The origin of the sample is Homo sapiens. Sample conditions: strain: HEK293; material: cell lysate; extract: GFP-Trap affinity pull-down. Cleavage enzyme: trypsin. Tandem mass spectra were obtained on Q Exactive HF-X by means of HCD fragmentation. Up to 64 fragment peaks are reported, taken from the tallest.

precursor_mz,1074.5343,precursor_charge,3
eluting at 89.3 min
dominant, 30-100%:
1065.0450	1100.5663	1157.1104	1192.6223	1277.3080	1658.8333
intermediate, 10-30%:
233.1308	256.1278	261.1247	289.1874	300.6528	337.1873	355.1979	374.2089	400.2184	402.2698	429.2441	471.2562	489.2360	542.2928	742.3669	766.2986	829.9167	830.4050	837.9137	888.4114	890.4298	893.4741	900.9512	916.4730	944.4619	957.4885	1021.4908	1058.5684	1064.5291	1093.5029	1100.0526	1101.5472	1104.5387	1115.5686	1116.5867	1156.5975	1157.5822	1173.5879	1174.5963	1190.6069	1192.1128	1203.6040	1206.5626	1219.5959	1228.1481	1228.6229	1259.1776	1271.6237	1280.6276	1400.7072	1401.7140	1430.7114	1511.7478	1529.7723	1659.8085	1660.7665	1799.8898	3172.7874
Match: SCVLFNCAALASQIAAEQNLDN[Deamidated]DEGLKIAAK - tentative, 45%; alternatively SCVLFNCAALASQIAAEQN[Deamidated]LDNDEGLKIAAK - speculative, 15%; alternatively anything else - tentative, 40%
The peaks do not settle the modification site.
Peak identities under the best match: 289.1874 y3, 400.2184 int(LASQ), 402.2698 y4, 829.9167 y15++, 900.9512 y17++, 957.4885 y18++, 1065.0450 y20++, 1093.5029 b11, 1100.5663 y21++, 1156.5975 y11-H2O, 1157.1104 y22++, 1157.5822 y11-NH3, 1174.5963 y11, 1192.6223 y23++, 1228.1481 y24++, 1401.7140 y13, 1511.7478 y14-H2O, 1529.7723 y14, 1658.8333 y15